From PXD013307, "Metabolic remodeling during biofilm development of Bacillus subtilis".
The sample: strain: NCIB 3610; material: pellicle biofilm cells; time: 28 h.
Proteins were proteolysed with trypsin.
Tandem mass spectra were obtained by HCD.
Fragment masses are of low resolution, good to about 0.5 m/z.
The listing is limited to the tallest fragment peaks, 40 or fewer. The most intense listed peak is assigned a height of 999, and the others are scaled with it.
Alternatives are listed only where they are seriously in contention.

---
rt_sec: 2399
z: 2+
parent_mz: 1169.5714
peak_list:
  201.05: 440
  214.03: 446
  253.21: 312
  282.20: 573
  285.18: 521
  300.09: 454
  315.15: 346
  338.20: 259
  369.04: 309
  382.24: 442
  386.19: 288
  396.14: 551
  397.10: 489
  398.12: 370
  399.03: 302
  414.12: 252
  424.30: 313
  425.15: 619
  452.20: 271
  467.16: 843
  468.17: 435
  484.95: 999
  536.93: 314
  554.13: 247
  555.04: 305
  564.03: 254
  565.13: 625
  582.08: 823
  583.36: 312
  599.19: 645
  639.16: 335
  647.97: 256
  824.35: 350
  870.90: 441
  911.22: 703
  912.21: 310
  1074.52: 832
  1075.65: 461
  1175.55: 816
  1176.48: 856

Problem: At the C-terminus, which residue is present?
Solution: R, arginine.

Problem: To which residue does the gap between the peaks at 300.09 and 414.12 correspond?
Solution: Delta = 114.03; match: asparagine (N) (residue mass 114.04).

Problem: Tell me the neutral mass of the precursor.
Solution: Applying (m/z − 1.00728) × 2 yields 2337.128 Da.

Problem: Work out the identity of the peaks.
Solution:
338.20 y2
425.15 y3
639.16 y5
824.35 y7
1074.52 y9
1175.55 y10
870.90 y16++
201.05 b2
300.09 b3
414.12 b4
599.19 b6
396.14 b4-H2O
467.16 b5-H2O
386.19 a4
1075.65 y9 13C

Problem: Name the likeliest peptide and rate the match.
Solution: EAVNANPDAPALTYSGQTLSYR
How sure: 99%